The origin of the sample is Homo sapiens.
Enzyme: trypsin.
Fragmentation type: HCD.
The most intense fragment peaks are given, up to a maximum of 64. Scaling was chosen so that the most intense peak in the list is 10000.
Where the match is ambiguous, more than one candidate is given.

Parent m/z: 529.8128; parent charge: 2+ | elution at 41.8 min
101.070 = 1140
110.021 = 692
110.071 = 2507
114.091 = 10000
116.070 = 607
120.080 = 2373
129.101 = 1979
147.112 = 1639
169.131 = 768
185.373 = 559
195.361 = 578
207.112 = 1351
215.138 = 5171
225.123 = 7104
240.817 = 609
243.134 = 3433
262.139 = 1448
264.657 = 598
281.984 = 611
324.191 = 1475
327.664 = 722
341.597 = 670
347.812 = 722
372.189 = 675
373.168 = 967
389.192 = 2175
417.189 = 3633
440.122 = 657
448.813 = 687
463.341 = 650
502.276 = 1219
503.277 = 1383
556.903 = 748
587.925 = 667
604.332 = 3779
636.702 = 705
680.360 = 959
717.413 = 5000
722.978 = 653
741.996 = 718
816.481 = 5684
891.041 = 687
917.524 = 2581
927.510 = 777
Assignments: y1 (147.112); y2 (262.139); y4 (503.277); y5 (604.332); y6 (717.413); y7 (816.481); y8 (917.524); b2 (243.134); y1-H2O (129.101); y3-H2O (372.189); y3-NH3 (373.168); b2-H2O (225.123); b3-H2O (324.191); a1 (114.091); a2 (215.138); imm Q (101.070)
Best hit: [+42.0106]-VTVLTLQDK
How sure: firm
Alternative assignments: nothing close
PTMs: acetylation on the N-terminus | Mass error: +8.6 ppm | Cleavages seen: 7 of 8 | Organism: Homo sapiens